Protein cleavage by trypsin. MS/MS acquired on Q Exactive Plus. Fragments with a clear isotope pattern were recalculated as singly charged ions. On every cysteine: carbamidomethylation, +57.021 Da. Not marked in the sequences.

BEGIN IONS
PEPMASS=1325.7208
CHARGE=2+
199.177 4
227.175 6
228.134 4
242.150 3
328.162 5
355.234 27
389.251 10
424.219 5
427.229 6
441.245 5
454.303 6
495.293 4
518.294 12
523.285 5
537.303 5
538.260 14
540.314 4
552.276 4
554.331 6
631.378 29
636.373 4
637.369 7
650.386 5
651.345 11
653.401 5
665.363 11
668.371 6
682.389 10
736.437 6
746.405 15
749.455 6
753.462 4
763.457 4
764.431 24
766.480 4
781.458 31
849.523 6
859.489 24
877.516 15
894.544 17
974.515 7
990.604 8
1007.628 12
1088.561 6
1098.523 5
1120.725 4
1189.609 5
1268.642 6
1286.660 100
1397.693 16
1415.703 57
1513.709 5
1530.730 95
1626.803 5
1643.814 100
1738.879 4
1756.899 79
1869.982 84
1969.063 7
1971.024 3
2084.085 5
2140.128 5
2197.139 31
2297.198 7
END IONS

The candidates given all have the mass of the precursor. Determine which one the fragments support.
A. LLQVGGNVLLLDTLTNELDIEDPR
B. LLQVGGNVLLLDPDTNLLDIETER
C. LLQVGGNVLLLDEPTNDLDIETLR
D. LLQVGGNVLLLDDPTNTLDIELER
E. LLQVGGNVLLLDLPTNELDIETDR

The answer is C, LLQVGGNVLLLDEPTNDLDIETLR. Matched b and y ions: 16 for A, 16 for B, 24 for C, 16 for D and 16 for E.

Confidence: 99%
Peak labels: 227.175 = b2, 228.134 = internal-QV, 242.150 = internal-LQ, 328.162 = internal-VGGN, 355.234 = b3, 389.251 = y3, 454.303 = b4, 518.294 = y4, 631.378 = y5, 665.363 = b7-NH3, 682.389 = b7, 746.405 = y6, 753.462 = a8, 764.431 = b8-NH3, 781.458 = b8, 859.489 = y7, 877.516 = b9-NH3, 894.544 = b9, 974.515 = y8, 990.604 = b10-NH3, 1007.628 = b10, 1088.561 = y9, 1189.609 = y10, 1268.642 = y11-H2O, 1286.660 = y11, 1397.693 = y12-H2O, 1415.703 = y12, 1513.709 = y13-NH3, 1530.730 = y13, 1643.814 = y14, 1738.879 = y15-H2O, 1756.899 = y15, 1869.982 = y16, 1969.063 = y17, 2140.128 = y19, 2197.139 = y20